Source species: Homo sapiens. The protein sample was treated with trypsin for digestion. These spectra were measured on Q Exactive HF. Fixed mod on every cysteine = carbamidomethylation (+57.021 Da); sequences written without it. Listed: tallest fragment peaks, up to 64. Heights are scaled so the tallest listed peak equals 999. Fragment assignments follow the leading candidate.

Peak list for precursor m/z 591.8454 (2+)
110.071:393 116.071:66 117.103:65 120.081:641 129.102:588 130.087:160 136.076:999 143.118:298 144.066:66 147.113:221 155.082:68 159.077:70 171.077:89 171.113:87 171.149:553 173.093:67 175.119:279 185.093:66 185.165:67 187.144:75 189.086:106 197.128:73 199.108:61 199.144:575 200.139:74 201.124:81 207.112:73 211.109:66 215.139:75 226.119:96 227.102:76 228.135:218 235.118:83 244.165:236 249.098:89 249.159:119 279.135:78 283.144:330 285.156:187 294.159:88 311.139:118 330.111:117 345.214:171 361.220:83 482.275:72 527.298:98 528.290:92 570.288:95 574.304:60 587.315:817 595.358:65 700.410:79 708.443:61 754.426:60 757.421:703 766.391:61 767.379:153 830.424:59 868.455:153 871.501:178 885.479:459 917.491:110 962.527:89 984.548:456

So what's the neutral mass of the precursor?
Mass (neutral) 1181.676 Da, computed as (m/z − 1.00728) × 2.

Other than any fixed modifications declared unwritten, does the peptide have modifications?
No, none to report.

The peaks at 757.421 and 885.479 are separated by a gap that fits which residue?
Peak-to-peak difference 128.058; matches glutamine (Q), residue mass 128.059.

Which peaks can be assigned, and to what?
y1	175.119
y3	361.220
y5	587.315
y5 2+	294.159
y7	757.421
y8	885.479
y9	984.548
b2	199.144
y5-NH3	570.288
y5-H2O 2+	285.156
y8-NH3	868.455
a2	171.149

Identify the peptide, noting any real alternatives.
VVVQGIPEVSR (prob. 0.99)

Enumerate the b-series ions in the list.
b2.

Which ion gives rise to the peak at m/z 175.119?
That's y1 at m/z 175.119, in other words the last residue (R), charge 1+.